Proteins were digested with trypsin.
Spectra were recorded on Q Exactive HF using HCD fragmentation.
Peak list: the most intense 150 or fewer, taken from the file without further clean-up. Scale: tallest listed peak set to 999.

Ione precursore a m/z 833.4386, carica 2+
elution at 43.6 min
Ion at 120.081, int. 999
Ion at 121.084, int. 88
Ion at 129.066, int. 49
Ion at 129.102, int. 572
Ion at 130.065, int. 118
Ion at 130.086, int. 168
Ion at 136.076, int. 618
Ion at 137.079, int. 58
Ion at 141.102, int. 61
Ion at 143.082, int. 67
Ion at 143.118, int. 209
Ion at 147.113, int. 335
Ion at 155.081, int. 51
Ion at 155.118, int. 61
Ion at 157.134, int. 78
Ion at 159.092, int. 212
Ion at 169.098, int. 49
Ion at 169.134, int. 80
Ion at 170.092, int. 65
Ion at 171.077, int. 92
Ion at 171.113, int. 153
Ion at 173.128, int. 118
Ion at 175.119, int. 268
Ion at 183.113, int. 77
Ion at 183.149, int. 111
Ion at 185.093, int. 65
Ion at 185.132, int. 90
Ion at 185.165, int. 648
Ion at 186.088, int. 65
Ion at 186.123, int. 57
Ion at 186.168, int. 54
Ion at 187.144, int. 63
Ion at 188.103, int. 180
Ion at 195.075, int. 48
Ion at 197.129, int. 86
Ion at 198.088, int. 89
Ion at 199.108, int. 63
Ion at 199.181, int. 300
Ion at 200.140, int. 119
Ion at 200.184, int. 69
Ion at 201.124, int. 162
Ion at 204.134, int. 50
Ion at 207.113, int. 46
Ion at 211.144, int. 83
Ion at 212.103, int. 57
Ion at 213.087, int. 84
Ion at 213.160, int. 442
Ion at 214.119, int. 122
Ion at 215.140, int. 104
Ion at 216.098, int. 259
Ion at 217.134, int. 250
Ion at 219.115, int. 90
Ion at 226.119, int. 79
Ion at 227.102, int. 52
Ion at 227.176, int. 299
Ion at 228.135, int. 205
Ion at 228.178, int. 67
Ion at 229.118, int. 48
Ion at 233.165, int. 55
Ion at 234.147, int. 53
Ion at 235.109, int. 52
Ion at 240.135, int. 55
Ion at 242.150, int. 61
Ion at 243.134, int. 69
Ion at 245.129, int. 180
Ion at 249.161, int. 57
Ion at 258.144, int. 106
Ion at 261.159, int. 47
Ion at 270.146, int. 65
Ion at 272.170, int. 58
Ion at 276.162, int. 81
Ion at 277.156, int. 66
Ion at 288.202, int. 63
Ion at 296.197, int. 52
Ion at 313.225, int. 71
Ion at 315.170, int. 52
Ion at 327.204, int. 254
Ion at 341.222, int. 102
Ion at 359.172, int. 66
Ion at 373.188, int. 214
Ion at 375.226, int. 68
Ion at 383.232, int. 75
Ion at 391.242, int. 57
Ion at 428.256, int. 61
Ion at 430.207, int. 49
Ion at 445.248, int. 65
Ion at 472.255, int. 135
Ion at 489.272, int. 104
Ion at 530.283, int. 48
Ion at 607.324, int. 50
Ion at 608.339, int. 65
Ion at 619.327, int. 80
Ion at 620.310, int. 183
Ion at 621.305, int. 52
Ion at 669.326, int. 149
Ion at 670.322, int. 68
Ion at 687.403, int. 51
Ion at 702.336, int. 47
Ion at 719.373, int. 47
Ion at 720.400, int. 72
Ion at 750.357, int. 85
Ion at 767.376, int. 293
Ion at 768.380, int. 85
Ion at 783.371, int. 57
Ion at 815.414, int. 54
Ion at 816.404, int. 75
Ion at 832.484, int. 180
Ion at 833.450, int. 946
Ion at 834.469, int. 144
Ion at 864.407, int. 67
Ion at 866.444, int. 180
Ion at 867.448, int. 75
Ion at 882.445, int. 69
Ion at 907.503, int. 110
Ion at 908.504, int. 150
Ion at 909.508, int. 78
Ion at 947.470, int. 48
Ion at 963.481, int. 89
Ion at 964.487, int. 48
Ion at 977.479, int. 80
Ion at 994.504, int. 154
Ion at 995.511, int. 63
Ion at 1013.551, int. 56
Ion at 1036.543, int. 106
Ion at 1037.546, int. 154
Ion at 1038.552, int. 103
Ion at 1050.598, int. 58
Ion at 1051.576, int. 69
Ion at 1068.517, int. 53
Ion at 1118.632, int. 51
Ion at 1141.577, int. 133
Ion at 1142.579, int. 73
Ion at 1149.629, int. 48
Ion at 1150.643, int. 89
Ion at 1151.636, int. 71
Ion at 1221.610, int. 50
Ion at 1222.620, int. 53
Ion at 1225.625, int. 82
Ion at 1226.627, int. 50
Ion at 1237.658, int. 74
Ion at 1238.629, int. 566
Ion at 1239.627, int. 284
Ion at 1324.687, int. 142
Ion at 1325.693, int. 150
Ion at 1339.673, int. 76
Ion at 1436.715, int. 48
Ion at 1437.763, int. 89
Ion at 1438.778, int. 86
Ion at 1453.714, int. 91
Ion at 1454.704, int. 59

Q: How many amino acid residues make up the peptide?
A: 14 residues.

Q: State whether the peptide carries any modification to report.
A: No, there is none to report.

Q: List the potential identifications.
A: IVNTPFQVFMNVEK [99%]

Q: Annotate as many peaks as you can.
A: 120.081 is imm. F, 121.084 is imm. F isotope, 129.102 is y1-H2O, 130.086 is y1-NH3, 147.113 is y1, 185.165 is a2, 186.168 is a2 isotope, 213.160 is b2, 258.144 is y2-H2O, 327.204 is b3, 373.188 is int. PFQ, 375.226 is y3, 428.256 is b4, 472.255 is int. PFQV, 489.272 is y4, 619.327 is int. PFQVF, 620.310 is y5, 750.357 is y6-NH3, 767.376 is y6, 768.380 is y6 isotope, 866.444 is y7, 867.448 is y7 isotope, 977.479 is y8-NH3, 994.504 is y8, 995.511 is y8 isotope, 1141.577 is y9, 1142.579 is y9 isotope, 1221.610 is y10-NH3, 1222.620 is y10-NH3 isotope, 1238.629 is y10, 1239.627 is y10 isotope, 1339.673 is y11, 1453.714 is y12

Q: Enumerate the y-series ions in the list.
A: y1, y3, y4, y5, y6, y7, y8, y9, y10, y11 and y12.